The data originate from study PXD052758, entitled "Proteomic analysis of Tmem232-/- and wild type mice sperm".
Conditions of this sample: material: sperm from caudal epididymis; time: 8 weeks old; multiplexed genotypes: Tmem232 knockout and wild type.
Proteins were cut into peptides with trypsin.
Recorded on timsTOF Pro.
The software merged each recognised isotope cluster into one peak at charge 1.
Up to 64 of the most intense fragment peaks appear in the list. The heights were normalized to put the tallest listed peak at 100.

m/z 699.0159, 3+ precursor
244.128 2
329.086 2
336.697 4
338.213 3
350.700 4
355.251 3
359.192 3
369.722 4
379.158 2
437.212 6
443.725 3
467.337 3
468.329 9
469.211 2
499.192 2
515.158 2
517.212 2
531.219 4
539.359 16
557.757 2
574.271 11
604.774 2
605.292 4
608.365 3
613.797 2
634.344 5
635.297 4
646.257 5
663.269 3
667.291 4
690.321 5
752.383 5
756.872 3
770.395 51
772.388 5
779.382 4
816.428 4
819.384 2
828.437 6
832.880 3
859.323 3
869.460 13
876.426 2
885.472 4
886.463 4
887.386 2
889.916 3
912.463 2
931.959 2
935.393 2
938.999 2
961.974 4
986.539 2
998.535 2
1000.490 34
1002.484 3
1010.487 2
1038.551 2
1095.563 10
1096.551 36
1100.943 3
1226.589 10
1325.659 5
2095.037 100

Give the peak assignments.
- 437.212: y3 +FDR
- 574.271: y4 +H
- 770.395: y6 +PV
- 869.460: y7 +V
- 1095.563: y9 +PE
- 355.251: b3 +RVV
- 468.329: b4 +I
- 539.359: b5 +A
- 828.437: b7 +C(+57.02)E
- 885.472: b8 +G
- 1000.490: b9 +D
- 1226.589: b11 +PE
- 613.797: b11++
- 1325.659: b12 +V
- 752.383: y6-H2O
- 690.321: y12-NH3++
- 338.213: b3-NH3
- 605.292: b11-NH3++
- 2095.037: parent

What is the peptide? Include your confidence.
RVVIAC(+57.02)EGDPEVPVHFDR (prob. 0.99)

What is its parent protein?
Ribonuclease 4 (Rnase4, Q9JJH1), residues 131 to 148.